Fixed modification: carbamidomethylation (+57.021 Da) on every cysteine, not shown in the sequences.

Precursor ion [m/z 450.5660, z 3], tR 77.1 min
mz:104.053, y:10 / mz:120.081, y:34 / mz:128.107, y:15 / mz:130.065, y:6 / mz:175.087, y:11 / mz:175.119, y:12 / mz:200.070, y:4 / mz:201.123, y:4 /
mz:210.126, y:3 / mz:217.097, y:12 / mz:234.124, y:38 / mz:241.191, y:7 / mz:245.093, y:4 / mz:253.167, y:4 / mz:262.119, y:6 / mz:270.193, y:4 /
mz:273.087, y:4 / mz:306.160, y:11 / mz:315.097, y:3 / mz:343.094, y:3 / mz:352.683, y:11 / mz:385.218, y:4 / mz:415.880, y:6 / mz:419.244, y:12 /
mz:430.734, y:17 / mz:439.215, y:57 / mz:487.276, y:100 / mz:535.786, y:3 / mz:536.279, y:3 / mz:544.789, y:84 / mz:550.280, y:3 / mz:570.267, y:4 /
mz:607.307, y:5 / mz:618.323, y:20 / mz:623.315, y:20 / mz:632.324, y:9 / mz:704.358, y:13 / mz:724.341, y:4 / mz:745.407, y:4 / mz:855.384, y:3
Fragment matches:
175.119: y1 +R
306.160: y2 +M
419.244: y3 +I
210.126: y3 2+
550.280: y4 +M
607.307: y5 +G
704.358: y6 +P
352.683: y6 2+
430.734: y7 2+ +R
487.276: y8 2+ +L
544.789: y9 2+ +D
618.323: y10 2+ +F
262.119: b2 +NF
535.786: y9-H2O 2+
536.279: y9-NH3 2+
245.093: b2-NH3
234.124: a2
270.193: int LR
385.218: int DLR
104.053: immonium M
120.081: immonium F
Rank 1: NFDLRPGMIMR
Match probability: 99%
Chemical formula: C58H96N18O15S2 | Calculated mass: 1348.6744 Da | Precursor error: +1.3 ppm | Backbone bonds with an ion: 10 of 10 | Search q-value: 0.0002 | Protein match: S-adenosylmethionine synthase (WBGene00092819, A0A2A6BEC4) | Location: 340-350 | Organism: Pristionchus pacificus | Residues the ladder does not order: none

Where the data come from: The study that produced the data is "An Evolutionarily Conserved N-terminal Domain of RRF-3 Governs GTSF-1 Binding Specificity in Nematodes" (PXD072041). Species in the dataset: Caenorhabditis briggsae and Pristionchus pacificus. Conditions of this sample: material: whole animals (gravid adults); genotype: wild type; treatment: IgG control (rabbit IgG); time: adult; extract: immunoprecipitation. Peptides were produced with trypsin as the protease. Instrument used: Q Exactive Plus. Fragmentation used: HCD.